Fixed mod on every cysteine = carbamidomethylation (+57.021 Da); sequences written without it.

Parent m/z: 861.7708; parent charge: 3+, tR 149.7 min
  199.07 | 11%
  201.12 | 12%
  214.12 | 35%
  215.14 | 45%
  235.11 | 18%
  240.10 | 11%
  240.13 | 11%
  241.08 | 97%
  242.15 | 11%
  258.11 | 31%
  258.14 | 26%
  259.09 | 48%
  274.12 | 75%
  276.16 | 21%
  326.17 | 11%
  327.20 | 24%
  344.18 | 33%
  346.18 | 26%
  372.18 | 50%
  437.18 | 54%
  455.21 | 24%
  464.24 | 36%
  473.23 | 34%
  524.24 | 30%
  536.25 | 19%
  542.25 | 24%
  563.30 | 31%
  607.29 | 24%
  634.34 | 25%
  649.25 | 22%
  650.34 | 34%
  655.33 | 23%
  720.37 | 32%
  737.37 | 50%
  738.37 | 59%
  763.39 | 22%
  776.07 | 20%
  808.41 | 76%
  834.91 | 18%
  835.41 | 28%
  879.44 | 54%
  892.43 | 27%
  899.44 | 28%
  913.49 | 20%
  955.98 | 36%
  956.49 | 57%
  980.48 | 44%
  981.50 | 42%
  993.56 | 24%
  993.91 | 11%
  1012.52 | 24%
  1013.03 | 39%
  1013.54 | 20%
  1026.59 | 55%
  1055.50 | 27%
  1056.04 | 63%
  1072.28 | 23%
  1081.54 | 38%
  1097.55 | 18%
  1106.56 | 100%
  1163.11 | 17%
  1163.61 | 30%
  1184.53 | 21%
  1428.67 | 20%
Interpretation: [Acetyl]-SEITSIIEKLDKEYEEAVTSEK (high, 99%)
Intensity explained: 50% | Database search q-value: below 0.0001 | From protein: Uncharacterized protein (NEMVEDRAFT_v1g223111, A7T6R7) | Position in protein: 2-23 | Residues whose order the peaks leave open: S1-E2, K9-K12, T19-S20, E21-K22
Fragment assignments: y2 = 276.16; y4 = 464.24; y5 = 563.30; y6 = 634.34; y7 = 763.39; y8 = 892.43; y9 = 1055.50; y10 = 1184.53; y14^2 = 834.91; y15^2 = 899.44; y16^2 = 955.98; y17^2 = 1012.52; y18^2 = 1056.04; y19^2 = 1106.56; y20^2 = 1163.11; b2 = 259.09; b3 = 372.18; b4 = 473.23; y2-H2O = 258.14; y19-H2O^2 = 1097.55; b2-H2O = 241.08; b4-H2O = 455.21; b5-H2O = 542.25; b6-H2O = 655.33; a3 = 344.18; int SI = 201.12; int IT = 215.14; y16^2 M+1 = 956.49; y17^2 M+1 = 1013.03; y20^2 M+1 = 1163.61

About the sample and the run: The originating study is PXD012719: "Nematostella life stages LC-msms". Sample source (organism): Nematostella vectensis. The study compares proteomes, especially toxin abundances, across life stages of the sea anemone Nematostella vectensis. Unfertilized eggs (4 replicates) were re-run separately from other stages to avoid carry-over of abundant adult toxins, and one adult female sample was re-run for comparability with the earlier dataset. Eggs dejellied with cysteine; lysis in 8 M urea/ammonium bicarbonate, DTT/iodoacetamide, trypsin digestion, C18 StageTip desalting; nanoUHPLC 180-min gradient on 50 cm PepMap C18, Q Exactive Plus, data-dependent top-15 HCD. Digestion of the proteins employed trypsin. Fragmentation | HCD.